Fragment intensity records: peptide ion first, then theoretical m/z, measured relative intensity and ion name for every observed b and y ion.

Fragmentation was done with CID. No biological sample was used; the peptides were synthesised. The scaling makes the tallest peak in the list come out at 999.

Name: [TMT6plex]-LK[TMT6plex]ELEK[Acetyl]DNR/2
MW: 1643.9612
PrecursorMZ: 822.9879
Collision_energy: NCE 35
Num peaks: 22
289.162 519 y2+
343.254 40 b1+
404.189 30 y3+
471.823 30 b4++
473.235 30 y7++
536.344 50 b5++
574.294 310 y4+
621.397 120 b6++
651.864 150 y8++
678.911 430 b7++
700.512 200 b2+
703.337 60 y5+
735.932 200 b8++
816.421 70 y6+
829.555 140 b3+
942.639 100 b4+
945.464 70 y7+
1071.681 400 b5+
1241.787 120 b6+
1302.721 90 y8+
1356.814 999 b7+
1470.857 140 b8+

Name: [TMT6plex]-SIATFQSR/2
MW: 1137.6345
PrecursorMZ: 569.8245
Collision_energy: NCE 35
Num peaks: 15
175.119 200 y1+
262.151 80 y2+
317.202 579 b1+
355.185 90 y6++
390.210 80 y3+
430.286 579 b2+
501.323 679 b3+
537.278 370 y4+
602.371 999 b4+
638.326 360 y5+
709.363 889 y6+
749.440 639 b5+
822.447 659 y7+
877.498 799 b6+
964.530 430 b7+

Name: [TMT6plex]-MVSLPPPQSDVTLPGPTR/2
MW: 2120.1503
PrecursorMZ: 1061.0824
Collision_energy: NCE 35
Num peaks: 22
361.211 90 b1+
460.279 130 b2+
527.294 70 y5+
547.311 310 b3+
640.378 20 y6+
660.395 380 b4+
682.862 30 y13++
731.388 80 y14++
741.425 20 y7+
757.448 30 b5+
840.494 160 y8+
955.521 10 y9+
1042.553 50 y10+
1267.664 80 y12+
1281.671 60 b10+
1364.717 120 y13+
1461.770 999 y14+
1481.787 10 b12+
1574.854 30 y15+
1594.871 30 b13+
1661.886 50 y16+
1760.954 30 y17+

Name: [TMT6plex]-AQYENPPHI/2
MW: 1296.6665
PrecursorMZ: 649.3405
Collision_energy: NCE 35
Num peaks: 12
269.161 110 y2+
301.207 20 b1+
366.214 90 y3+
429.266 60 b2+
463.266 410 y4+
577.309 80 y5+
583.793 739 b8++
592.329 210 b3+
721.372 230 b4+
835.415 999 b5+
869.415 10 y7+
932.468 120 b6+

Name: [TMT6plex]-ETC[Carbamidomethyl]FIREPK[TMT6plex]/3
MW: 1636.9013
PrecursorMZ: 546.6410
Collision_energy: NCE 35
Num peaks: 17
237.168 61 y2++
359.213 121 b1+
376.276 272 y1+
379.740 30 y4++
436.282 61 y5++
460.260 61 b2+
473.328 999 y2+
509.816 91 y6++
518.776 363 b6++
583.297 394 b7++
589.831 91 y7++
602.371 182 y3+
620.291 242 b3+
631.824 61 b8++
640.355 666 y8++
767.360 394 b4+
880.444 151 b5+

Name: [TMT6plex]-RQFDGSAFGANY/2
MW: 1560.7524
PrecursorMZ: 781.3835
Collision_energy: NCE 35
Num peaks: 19
296.124 20 y2+
386.271 30 b1+
460.743 10 b6++
496.262 40 b7++
514.330 10 b2+
569.796 110 b8++
571.251 40 y5+
598.307 140 b9++
633.825 270 b10++
642.288 40 y6+
661.398 40 b3+
690.847 999 b11++
776.425 70 b4+
833.447 20 b5+
920.479 20 b6+
991.516 70 b7+
1138.584 70 b8+
1195.606 30 b9+
1266.643 70 b10+

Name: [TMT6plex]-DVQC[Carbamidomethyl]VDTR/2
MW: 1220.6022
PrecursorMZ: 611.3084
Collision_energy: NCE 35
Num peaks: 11
276.167 669 y2+
345.197 40 b1+
444.266 20 b2+
490.262 10 y4+
572.324 40 b3+
732.355 20 b4+
778.351 10 y6+
831.423 40 b5+
877.420 40 y7+
946.450 999 b6+
1047.498 20 b7+

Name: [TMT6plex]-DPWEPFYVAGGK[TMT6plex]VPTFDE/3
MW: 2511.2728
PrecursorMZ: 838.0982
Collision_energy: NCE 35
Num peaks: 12
589.816 20 y9++
608.256 300 y5+
625.335 10 y10++
707.325 90 y6+
756.401 10 y12++
757.372 20 b4+
903.485 220 b12++
953.019 999 b13++
1001.493 10 b6+
1052.069 20 b15++
1125.604 20 b16++
1178.625 20 y9+